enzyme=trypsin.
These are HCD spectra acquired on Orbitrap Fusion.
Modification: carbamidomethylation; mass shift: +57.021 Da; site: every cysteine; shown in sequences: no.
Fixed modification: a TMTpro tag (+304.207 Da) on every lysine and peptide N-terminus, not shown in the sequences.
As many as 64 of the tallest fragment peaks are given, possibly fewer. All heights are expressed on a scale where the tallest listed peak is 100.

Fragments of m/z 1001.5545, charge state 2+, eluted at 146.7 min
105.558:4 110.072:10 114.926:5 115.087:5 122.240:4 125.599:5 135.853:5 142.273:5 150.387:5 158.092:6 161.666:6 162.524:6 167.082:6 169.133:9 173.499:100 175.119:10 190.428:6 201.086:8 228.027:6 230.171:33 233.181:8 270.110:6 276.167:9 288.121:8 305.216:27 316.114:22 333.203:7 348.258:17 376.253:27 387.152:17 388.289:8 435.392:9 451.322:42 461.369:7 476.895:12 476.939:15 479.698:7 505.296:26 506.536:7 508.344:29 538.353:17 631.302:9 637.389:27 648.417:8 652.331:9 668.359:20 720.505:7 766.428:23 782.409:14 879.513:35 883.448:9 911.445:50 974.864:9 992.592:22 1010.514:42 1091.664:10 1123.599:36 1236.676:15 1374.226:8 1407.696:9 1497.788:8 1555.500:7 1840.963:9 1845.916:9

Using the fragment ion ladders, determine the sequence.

The precursor has m/z 1001.5545 and charge 2+, which gives a neutral mass of 2001.094 Da.

y series, reading in from the C-terminus, initial value water plus a proton (19.018):
y1 451.322: +432.304 = K(+304.21)
y2 508.344: +57.022 = G
y3 637.389: +129.045 = E
y4 766.428: +129.039 = E
y5 879.513: +113.085 = L/I
y6 992.592: +113.079 = L/I
y7 1091.664: +99.072 = V
Mass difference, last y ion to MH+: 910.44 = a stretch that the mass alone does not identify

b ladder, read from the N-terminal end, beginning with a proton (1.007):
b1 376.253: +375.246 = A with the terminal +304.21
b2 505.296: +129.043 = E
b3 668.359: +163.063 = Y
b4 782.409: +114.050 = N
b5 911.445: +129.036 = E
b6 1010.514: +99.069 = V
b7 1123.599: +113.085 = L/I
b8 1236.676: +113.077 = L/I

The peptide matched here is AEYNEVLLEEGK; its mass is calculated as 2001.092 Da. These steps cannot tell L from I.

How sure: 99%
Fragment matches: 451.322 y_1 +K, 508.344 y_2 +G, 637.389 y_3 +E, 766.428 y_4 +E, 879.513 y_5 +L, 992.592 y_6 +L, 1091.664 y_7 +V, 376.253 b_1 +A, 505.296 b_2 +E, 668.359 b_3 +Y, 782.409 b_4 +N, 911.445 b_5 +E, 1010.514 b_6 +V, 1123.599 b_7 +L, 1236.676 b_8 +L, 348.258 a_1, 883.448 a_5, 316.114 internal-EEG, 305.216 intact tag